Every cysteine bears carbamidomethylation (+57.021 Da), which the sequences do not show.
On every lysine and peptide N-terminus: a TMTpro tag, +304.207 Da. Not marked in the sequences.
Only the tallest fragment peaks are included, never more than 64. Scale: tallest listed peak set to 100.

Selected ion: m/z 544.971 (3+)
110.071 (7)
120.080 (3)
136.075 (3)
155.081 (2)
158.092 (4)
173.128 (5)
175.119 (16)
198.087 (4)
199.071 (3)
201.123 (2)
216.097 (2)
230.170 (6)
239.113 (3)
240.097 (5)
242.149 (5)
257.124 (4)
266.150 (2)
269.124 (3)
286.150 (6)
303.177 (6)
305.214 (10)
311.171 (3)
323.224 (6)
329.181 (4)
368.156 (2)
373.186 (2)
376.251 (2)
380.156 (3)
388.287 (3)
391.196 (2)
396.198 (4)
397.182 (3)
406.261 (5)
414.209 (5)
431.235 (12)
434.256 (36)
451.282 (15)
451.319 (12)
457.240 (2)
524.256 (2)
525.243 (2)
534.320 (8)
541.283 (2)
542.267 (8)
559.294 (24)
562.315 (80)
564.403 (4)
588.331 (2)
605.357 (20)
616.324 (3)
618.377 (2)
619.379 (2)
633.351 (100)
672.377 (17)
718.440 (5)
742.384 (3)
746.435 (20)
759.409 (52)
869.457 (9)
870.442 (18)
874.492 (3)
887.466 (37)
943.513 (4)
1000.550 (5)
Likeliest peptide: EQALQSLQQQR
Estimated probability: 99%
Not ruled out: none close
Molecular formula: C62[13C]7H118N20[15N]2O23; Intensity explained: 84%; Bond coverage: 10 of 10; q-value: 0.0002; Measured neutral mass: 1631.891 Da
Assignments: 158.092 -> y1-NH3 | 173.128 -> internal SL-CO | 175.119 -> y1 | 198.087 -> internal QS-H2O | 201.123 -> internal SL | 216.097 -> internal QS | 242.149 -> internal LQ | 257.124 -> internal QQ | 286.150 -> y2-NH3 | 303.177 -> y2 | 305.214 -> whole tag | 311.171 -> internal LQS-H2O | 329.181 -> internal LQS | 406.261 -> a1 | 414.209 -> y3-NH3 | 431.235 -> y3 | 434.256 -> b1 | 457.240 -> internal QSLQ | 534.320 -> a2 | 541.283 -> y4-H2O | 542.267 -> y4-NH3 | 559.294 -> y4 | 562.315 -> b2 | 605.357 -> a3 | 616.324 -> b3-NH3 | 633.351 -> b3 | 672.377 -> y5 | 718.440 -> a4 | 742.384 -> y6-NH3 | 746.435 -> b4 | 759.409 -> y6 | 869.457 -> y7-H2O | 870.442 -> y7-NH3 | 874.492 -> b5 | 887.466 -> y7 | 943.513 -> b6-H2O | 1000.550 -> y8

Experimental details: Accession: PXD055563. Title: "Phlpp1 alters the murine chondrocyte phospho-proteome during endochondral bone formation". The sample was prepared from Mus musculus. Conditions of this sample: material: chondrocytes; extract: total protein (unenriched); fraction: 12. Proteolytic enzyme: trypsin. Acquisition instrument: Orbitrap Fusion Lumos.